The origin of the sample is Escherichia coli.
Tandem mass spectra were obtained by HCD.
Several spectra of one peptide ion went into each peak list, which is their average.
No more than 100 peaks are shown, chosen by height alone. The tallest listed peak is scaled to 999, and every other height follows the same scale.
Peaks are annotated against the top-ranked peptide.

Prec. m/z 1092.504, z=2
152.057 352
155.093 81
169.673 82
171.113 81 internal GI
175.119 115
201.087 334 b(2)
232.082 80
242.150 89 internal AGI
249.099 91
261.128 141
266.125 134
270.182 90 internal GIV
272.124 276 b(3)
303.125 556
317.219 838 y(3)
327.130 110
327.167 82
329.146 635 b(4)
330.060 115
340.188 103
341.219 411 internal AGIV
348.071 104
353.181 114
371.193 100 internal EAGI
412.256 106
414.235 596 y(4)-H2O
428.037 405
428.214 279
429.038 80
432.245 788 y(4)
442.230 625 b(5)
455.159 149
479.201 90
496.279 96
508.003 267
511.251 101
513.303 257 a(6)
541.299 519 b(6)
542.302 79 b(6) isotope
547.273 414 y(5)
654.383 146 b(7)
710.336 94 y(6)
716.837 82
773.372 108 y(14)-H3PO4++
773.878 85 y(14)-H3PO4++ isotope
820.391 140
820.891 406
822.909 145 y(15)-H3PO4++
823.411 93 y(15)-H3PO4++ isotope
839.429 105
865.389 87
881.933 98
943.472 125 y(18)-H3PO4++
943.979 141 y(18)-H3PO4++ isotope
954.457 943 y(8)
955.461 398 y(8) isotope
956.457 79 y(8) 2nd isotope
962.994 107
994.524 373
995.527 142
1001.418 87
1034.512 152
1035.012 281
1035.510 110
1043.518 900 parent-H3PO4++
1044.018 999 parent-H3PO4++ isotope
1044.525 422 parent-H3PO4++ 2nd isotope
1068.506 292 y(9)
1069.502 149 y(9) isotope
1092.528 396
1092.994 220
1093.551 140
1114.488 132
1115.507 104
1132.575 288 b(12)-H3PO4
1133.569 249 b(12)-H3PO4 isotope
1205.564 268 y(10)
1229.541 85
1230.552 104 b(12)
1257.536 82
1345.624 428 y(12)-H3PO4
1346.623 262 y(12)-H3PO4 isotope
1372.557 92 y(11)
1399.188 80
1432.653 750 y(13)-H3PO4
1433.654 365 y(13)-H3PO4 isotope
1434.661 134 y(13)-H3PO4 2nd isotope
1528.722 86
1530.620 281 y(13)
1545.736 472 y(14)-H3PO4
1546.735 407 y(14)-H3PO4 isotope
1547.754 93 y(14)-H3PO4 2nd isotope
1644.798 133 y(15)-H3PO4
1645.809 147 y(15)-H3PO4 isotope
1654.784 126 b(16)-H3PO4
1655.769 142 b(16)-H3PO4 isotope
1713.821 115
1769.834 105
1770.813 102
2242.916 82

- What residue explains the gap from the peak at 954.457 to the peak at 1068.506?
  The residue mass of asparagine (N) is 114.043, which matches the gap of 114.049.

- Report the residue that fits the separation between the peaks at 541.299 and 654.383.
  The spacing of 113.084 matches leucine or isoleucine (L/I), whose residue mass is 113.084.

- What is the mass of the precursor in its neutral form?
  2182.993 Da [(m/z − 1.00728) × 2].

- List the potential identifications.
  AEAGIVISAS[Phospho]HNPFYDN[Deamidated]GIK
Certainty: very high

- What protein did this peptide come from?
  Phosphoglucosamine mutase (glmM, P31120), residues 93 to 112.

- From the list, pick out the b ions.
  b2, b3, b4, b5, b6, b7 and b12.